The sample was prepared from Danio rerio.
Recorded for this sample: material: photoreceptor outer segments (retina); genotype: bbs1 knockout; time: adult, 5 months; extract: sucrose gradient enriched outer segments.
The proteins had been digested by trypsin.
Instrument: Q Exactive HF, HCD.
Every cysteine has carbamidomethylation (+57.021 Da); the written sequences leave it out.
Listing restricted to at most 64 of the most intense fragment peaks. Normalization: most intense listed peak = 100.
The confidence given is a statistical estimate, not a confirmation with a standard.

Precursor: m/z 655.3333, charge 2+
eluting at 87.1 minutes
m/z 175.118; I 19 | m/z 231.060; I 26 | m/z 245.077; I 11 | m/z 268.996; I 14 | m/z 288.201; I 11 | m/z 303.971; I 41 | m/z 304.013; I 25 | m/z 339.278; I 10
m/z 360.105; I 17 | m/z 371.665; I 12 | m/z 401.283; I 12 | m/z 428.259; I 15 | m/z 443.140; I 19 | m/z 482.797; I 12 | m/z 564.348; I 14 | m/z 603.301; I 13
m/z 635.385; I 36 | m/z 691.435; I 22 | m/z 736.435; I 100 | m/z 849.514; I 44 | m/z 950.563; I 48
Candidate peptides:
* DDETLTAYLLR (prob. 99%)
Modified residues: none
Molecular formula: C57H92N14O21
Precursor error: -3.1 ppm
Intensity explained: 69%
Source protein: ATP-binding cassette, sub-family A (ABC1), member 4a (abca4a, Q6GML4)
Location: 159-169
Observed mass: 1308.652 Da
Order not shown by the fragments: none
Fragment assignments:
m/z 175.118; I 19; label y1 | m/z 231.060; I 26; label b2 | m/z 245.077; I 11; label int. DE | m/z 268.996; I 14; label ? | m/z 288.201; I 11; label y2 | m/z 303.971; I 41; label ? | m/z 304.013; I 25; label ? | m/z 339.278; I 10; label ?
m/z 360.105; I 17; label b3 | m/z 371.665; I 12; label ? | m/z 401.283; I 12; label y3 | m/z 428.259; I 15; label ? | m/z 443.140; I 19; label b4-H2O | m/z 482.797; I 12; label ? | m/z 564.348; I 14; label y4 | m/z 603.301; I 13; label ?
m/z 635.385; I 36; label y5 | m/z 691.435; I 22; label ? | m/z 736.435; I 100; label y6 | m/z 849.514; I 44; label y7 | m/z 950.563; I 48; label y8